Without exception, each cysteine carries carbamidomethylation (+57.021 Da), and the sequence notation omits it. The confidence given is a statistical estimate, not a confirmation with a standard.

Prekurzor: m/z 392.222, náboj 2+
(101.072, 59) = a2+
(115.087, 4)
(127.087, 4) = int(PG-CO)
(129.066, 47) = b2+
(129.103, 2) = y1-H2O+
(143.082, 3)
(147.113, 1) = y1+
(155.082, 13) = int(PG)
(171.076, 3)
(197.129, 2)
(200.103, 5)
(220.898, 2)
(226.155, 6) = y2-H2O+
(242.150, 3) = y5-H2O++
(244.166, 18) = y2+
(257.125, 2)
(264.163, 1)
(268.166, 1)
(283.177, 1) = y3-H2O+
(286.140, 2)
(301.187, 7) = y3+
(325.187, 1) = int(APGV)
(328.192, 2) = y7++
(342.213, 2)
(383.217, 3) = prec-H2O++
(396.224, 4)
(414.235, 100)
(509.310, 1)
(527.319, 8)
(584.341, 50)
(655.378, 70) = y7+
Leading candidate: GAPGVTGPK
Match probability: 98%
Theoretical neutral mass: 782.4287 Da
Matched intensity: 55%
Source protein: Collagen alpha-2(IV) chain (COL4A2, P08572)
Position in protein: 94-102
Taxon: Homo sapiens

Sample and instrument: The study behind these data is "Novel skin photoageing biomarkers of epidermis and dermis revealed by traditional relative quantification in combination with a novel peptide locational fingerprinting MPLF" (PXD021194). The sample was obtained from Homo sapiens. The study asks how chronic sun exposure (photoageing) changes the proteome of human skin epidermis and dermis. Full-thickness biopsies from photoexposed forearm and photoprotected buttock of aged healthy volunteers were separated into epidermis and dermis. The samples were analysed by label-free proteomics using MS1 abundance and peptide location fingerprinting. The protein sample was treated with trypsin for digestion. Analysis was carried out on Q Exactive.